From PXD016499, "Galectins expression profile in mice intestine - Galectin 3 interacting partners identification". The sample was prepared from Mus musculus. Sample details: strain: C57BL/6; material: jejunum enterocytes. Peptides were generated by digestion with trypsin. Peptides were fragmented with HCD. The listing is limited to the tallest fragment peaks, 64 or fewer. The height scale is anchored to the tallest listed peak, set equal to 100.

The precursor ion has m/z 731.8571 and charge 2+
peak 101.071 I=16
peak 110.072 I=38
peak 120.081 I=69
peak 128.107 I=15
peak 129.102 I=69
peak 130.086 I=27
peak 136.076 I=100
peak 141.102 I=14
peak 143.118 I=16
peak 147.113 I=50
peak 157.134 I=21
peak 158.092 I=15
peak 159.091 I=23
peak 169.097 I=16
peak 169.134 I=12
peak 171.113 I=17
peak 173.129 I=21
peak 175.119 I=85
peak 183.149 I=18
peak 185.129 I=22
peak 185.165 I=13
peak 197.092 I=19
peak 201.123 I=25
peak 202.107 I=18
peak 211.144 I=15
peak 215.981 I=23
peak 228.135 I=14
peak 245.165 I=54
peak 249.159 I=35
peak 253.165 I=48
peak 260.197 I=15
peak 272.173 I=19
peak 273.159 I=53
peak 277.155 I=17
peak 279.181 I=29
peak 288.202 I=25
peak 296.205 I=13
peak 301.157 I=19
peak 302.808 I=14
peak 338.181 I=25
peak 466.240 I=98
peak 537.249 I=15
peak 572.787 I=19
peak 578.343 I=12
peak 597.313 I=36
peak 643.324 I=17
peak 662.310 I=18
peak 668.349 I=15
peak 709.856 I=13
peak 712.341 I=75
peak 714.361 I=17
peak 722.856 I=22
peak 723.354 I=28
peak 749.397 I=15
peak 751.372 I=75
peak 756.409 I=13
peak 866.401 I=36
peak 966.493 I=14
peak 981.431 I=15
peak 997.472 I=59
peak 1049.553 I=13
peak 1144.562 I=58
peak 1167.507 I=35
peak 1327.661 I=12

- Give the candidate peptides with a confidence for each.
  (+26)-IRWDDGLDQYR
Match probability: 90%

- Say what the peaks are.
  101.071: imm. Q
136.076: imm. Y
143.118: int GL-CO
158.092: y_1-NH3
159.091: imm. W
171.113: int GL
175.119: y_1
279.181: b_2-NH3
296.205: b_2
338.181: y_2
466.240: y_3
597.313: b_4
662.310: y_10++
712.341: b_5
722.856: parent-H2O++
723.354: parent-H2O++ isotope
751.372: y_6
866.401: y_7
981.431: y_8
997.472: b_8
1167.507: y_9

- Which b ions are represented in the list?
  b2, b4, b5 and b8.

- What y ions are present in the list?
  y1, y2, y3, y6, y7, y8, y9 and y10.